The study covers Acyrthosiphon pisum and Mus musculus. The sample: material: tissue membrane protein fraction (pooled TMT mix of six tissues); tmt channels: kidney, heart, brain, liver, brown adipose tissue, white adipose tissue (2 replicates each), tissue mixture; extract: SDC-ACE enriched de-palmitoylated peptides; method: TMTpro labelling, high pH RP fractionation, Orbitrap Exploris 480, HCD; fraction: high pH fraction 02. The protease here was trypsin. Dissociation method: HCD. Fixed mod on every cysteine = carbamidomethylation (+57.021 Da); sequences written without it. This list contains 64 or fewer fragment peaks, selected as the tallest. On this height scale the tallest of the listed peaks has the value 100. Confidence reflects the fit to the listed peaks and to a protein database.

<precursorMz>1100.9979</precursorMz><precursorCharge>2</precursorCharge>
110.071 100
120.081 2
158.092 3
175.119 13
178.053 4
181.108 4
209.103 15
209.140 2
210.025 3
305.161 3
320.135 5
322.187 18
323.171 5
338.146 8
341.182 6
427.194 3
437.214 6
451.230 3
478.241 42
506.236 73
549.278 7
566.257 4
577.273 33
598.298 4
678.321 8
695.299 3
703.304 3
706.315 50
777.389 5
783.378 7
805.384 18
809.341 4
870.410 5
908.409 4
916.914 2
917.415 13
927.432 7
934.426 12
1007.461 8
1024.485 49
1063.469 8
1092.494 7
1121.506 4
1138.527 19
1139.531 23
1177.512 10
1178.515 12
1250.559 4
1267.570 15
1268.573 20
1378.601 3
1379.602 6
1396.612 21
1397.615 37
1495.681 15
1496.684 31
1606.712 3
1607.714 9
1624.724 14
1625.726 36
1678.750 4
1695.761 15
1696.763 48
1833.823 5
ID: [-17.0265]-QGTVHAEVEENPGSGQFEFR 99%
Intensity explained: 75%
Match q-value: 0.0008
Protein: Mitochondrial import inner membrane translocase subunit Tim21 (Timm21, Q8CCM6)
Protein positions: 203-222
Identified fragments: H immonium at 110.071, F immonium at 120.081, y1-NH3 at 158.092, y1 at 175.119, internal HA-CO at 181.108, internal HA at 209.103, y2-NH3 at 305.161, internal HAE-H2O at 320.135, y2 at 322.187, internal HAE at 338.146, internal PGSGQ at 427.194, internal VHAE at 437.214, y3 at 451.230, a5 at 478.241, b5 at 506.236, a6 at 549.278, b6 at 577.273, y4 at 598.298, a7 at 678.321, b7 at 706.315, a8 at 777.389, y6 at 783.378, b8 at 805.384, y7 at 870.410, y16²⁺ at 916.914, y8 at 927.432, b9 at 934.426, y9-NH3 at 1007.461, y9 at 1024.485, b10 at 1063.469, p-NH3²⁺ at 1092.494, y10-NH3 at 1121.506, y10 at 1138.527, y10+i at 1139.531, b11 at 1177.512, b11+i at 1178.515, y11 at 1267.570, y11+i at 1268.573, y12-H2O at 1378.601, y12 at 1396.612, y13 at 1495.681, y14-H2O at 1606.712, y14 at 1624.724, y15 at 1695.761